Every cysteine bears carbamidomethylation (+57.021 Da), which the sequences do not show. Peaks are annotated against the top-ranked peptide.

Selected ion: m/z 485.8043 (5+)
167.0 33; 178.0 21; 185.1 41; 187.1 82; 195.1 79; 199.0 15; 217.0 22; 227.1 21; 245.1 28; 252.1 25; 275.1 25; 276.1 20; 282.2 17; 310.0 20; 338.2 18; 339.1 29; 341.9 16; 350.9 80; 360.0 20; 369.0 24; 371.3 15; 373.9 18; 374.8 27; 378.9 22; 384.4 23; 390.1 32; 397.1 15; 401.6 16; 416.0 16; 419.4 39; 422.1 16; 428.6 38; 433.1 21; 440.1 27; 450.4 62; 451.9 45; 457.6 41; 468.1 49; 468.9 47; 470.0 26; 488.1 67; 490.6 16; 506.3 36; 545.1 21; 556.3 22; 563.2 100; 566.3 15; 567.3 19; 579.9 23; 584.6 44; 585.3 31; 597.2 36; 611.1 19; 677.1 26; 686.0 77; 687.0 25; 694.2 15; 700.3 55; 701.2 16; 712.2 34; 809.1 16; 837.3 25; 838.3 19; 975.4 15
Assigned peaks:
y1	185.1
y4	506.3
y5	563.2
y5²⁺	282.2
y6	700.3
y7	837.3
y9²⁺	556.3
y11³⁺	428.6
y12²⁺	686.0
y12³⁺	457.6
b2	195.1
b3	252.1
b4	339.1
b5	468.1
b6	597.2
b7	712.2
b7-H2O	694.2
a5	440.1
a2 or y1-H2O	167.0
y6 iso1	701.2
Peptide: GHGSEEDEDVSDGHHHHGPSHR(+10)
Certainty: 99%
Molecular formula: C90[13C]6H135N33[15N]4O38
Monoisotopic mass: 2423.9851 Da
Precursor mass error: -0.0 ppm
Species: Homo sapiens
Order not fixed by the main ion series: G1-H2, E8-V10, D12-G13, P19-H21

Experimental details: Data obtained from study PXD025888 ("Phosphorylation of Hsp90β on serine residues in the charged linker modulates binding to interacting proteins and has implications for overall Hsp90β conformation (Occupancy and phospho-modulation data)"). The sample derives from Homo sapiens. Mass spectrometer: Orbitrap Fusion. Low-resolution MS/MS; allow 0.5 m/z on fragment masses.